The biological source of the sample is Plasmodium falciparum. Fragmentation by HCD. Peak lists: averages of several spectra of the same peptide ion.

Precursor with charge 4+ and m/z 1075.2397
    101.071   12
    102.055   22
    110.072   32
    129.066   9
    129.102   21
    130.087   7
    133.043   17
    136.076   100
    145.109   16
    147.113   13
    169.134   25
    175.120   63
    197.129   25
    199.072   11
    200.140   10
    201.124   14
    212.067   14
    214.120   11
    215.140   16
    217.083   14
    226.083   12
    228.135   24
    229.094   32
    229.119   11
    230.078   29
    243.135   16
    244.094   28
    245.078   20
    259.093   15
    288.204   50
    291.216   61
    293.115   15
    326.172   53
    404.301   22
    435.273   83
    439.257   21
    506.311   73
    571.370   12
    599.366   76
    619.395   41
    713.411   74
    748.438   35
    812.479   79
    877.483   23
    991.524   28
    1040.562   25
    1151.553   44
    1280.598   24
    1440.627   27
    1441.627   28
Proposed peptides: {"[iTRAQ4plex]-INNINVNNSEGNNPVEIVNDEEYEC[Carbamidomethyl]EC[Carbamidomethyl]NEELAFLR": "very likely"}
Calculated mass: 4296.9297 Da
Matched intensity: 88%
Order not fixed by the main ion series: I1-I4, S9-E24
Labelled peaks:
    101.071   12 ?
    102.055   22 imm. E
    110.072   32 ?
    129.066   9 ?
    129.102   21 ?
    130.087   7 ?
    133.043   17 imm. C(cam)
    136.076   100 imm. Y
    145.109   16 tag ion
    147.113   13 ?
    169.134   25 int. PV-28
    175.120   63 y1
    197.129   25 int. PV
    199.072   11 int. SE-18
    200.140   10 int. NI-28
    201.124   14 int. VE-28
    212.067   14 ?
    214.120   11 int. NV
    215.140   16 int. EI-28
    217.083   14 int. SE
    226.083   12 int. NE-18
    228.135   24 int. NI
    229.094   32 int. NN
    229.119   11 int. VE
    230.078   29 int. ND
    243.135   16 int. EI
    244.094   28 int. NE
    245.078   20 int. DE
    259.093   15 int. EE
    288.204   50 y2
    291.216   61 ?
    293.115   15 int. EY
    326.172   53 int. PVE
    404.301   22 ?
    435.273   83 y3
    439.257   21 int. PVEI
    506.311   73 y4
    571.370   12 a4
    599.366   76 b4
    619.395   41 y5
    713.411   74 b5
    748.438   35 y6
    812.479   79 b6
    877.483   23 y7
    991.524   28 y8
    1040.562   25 b8
    1151.553   44 y9
    1280.598   24 y10
    1440.627   27 y11
    1441.627   28 y11 13C